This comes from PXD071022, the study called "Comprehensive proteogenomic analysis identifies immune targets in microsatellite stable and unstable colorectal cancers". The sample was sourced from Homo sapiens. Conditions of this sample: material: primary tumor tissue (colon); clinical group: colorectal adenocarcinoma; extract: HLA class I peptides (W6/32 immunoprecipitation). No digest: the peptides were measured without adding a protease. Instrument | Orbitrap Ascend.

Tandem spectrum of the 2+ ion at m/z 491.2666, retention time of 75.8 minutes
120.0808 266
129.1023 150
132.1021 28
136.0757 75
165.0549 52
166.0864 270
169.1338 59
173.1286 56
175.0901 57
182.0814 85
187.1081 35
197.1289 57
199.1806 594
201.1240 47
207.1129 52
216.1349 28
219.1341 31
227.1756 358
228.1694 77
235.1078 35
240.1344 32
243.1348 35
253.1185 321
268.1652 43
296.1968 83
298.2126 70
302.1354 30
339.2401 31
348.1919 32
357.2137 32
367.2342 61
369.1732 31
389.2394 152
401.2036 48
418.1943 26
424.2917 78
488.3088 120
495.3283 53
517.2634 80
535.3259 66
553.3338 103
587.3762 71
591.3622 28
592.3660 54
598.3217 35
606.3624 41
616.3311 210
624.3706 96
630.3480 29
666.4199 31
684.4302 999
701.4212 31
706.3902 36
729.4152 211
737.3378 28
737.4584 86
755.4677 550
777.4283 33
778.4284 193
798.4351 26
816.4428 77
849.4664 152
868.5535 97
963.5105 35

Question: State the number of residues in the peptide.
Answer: 9 amino acid residues.

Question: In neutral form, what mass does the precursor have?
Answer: Take the m/z, subtract 1.00728, multiply what remains by 2, and you get 980.519 Da.

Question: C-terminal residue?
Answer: Phenylalanine, F.

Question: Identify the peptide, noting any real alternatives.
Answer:
#1 SKSDVVLSF (confidence 99%)

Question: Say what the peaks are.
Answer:
immonium F 120.08
y1 166.09
b2 216.13
y2-18 235.11
y2 253.12
internal SDV 302.14
y3-18 348.19
internal SDVV 401.20
b4 418.19
b5 517.26
b6-18 598.32
b6 616.33
a7 701.42
b7 729.42
b8-18 798.44
b8 816.44

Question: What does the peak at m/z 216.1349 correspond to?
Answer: That's b2 at m/z 216.1349, in other words the first 2 residues (SK), charge 1+.